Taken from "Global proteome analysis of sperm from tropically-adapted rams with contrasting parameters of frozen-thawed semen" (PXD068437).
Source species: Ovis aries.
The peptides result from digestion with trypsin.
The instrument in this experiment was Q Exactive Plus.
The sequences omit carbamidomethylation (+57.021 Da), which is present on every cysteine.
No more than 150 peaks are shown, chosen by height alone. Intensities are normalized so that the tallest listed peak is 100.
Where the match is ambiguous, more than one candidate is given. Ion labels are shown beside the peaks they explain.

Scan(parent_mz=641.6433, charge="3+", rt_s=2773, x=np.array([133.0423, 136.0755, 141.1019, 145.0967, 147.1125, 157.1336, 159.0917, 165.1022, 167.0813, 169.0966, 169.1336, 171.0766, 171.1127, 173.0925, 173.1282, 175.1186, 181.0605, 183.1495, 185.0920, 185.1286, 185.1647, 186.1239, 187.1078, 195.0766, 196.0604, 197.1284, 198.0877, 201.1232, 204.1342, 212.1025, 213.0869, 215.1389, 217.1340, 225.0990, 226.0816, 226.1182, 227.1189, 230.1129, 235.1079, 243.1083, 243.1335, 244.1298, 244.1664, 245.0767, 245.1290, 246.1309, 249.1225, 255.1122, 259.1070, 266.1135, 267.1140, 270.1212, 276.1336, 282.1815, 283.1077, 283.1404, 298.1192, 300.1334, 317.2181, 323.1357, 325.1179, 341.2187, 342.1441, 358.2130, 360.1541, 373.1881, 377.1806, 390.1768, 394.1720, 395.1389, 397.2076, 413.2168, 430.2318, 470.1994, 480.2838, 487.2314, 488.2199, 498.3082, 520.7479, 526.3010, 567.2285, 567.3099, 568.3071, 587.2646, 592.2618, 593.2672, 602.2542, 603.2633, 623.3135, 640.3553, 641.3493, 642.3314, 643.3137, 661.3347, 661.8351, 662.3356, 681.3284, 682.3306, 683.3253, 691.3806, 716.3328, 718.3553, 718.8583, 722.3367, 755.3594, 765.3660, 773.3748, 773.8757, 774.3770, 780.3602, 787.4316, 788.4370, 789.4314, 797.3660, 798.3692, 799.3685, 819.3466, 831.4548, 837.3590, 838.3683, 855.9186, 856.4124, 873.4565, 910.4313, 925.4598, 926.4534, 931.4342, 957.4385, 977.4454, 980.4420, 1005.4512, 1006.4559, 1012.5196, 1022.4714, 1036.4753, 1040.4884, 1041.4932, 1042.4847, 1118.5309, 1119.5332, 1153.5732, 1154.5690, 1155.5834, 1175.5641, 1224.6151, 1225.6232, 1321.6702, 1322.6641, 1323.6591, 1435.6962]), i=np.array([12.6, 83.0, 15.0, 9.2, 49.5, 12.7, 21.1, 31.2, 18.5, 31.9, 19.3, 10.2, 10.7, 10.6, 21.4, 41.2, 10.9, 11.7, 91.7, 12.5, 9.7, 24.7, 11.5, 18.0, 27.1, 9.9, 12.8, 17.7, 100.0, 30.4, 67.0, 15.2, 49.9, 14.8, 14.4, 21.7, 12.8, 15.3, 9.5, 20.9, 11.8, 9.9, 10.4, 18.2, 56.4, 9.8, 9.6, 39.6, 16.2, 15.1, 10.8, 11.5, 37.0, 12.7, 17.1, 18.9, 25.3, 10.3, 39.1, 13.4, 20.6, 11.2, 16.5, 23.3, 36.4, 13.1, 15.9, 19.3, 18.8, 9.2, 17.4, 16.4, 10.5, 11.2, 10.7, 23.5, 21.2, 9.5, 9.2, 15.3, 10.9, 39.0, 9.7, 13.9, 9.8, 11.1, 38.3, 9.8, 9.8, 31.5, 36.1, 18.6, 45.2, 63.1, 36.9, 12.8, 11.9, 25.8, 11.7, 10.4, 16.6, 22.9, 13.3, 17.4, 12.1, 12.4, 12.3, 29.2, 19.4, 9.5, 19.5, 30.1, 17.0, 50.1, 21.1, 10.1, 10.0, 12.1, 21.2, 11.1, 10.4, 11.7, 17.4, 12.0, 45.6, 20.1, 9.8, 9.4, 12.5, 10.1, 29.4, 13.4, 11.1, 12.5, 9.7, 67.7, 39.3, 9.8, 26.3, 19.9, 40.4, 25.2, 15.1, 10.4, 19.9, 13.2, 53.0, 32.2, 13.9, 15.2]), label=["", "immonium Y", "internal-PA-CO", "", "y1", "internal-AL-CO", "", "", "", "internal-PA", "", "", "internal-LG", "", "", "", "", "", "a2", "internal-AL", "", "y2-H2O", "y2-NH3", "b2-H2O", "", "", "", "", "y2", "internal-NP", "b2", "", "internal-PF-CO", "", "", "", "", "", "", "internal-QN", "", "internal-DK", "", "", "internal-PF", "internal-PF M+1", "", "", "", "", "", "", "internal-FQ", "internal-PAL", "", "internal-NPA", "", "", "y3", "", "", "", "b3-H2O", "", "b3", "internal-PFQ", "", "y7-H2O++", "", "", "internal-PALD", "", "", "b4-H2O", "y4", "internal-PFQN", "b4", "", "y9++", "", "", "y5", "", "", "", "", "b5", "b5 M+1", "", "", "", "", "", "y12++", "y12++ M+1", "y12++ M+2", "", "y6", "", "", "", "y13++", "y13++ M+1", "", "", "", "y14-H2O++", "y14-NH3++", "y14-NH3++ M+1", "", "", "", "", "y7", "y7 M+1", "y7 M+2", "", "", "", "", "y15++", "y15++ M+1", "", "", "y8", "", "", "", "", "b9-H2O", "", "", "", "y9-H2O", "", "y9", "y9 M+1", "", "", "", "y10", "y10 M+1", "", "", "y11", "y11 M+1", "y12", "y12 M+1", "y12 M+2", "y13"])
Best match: DPFQNPALDKDDSYLGK - 0.99
Modifications: none
Molecular formula: C85H127N21O30
Calculated mass: 1921.9058 Da
Mass error: +1.2 ppm
Bond coverage: 15 of 16
Source protein: Uncharacterized protein (JEQ12_000629, A0A836AID1)
Taxon: Ovis aries
Precursor neutral mass: 1921.908 Da
Residues the ladder does not order: D1-P2